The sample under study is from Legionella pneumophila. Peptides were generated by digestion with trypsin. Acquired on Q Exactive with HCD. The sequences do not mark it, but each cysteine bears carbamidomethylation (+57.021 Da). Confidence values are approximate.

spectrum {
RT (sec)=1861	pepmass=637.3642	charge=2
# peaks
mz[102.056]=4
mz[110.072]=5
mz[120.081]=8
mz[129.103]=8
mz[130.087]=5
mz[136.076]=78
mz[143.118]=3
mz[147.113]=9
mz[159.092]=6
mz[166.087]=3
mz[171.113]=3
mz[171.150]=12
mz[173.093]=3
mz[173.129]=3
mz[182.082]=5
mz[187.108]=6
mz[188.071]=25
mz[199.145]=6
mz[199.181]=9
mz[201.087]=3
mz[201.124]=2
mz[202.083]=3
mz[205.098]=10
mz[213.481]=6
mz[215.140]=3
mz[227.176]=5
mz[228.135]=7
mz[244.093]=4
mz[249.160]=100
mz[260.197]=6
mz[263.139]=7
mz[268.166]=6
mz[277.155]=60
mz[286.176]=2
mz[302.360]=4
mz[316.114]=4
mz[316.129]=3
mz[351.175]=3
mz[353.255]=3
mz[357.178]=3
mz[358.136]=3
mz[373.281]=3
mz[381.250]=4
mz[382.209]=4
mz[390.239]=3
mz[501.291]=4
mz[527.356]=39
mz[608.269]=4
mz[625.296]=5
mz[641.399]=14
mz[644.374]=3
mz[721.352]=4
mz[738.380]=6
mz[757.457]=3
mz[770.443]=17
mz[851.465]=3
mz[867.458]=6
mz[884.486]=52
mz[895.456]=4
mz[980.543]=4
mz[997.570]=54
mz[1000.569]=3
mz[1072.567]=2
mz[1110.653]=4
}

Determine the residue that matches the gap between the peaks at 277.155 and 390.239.
The interval measures 113.084 and matches leucine or isoleucine (L/I), residue mass 113.084.

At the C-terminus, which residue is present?
Residue: lysine (K).

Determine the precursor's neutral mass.
Take the m/z, subtract 1.00728, multiply what remains by 2, and you get 1272.714 Da.

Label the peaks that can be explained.
ion	m/z
a2+	249.160
imm(Y)	136.076
b2+	277.155
y9+	997.570
y8+	884.486
y5+	527.356
y7+	770.443
y6+	641.399
int LI-CO	199.181
y1+	147.113
y1-H2O+	129.103
int IN	228.135
y2+	260.197
int PGL	268.166
y8-NH3+	867.458
int LI	227.176
y1-NH3+	130.087
y10+	1110.653
int PGLI	381.250
imm(E)	102.056
int NPGL	382.209
int NE	244.093
y9-NH3+	980.543
int NEN	358.136
int GL-CO	143.118
y3+	373.281
int GL	171.113
b3+	390.239
int INE	357.178

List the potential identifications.
YLINENPGLIK
Estimated confidence: 99%

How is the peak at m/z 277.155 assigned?
m/z 277.155: b2+, the first 2 residues (YL), charge 1+.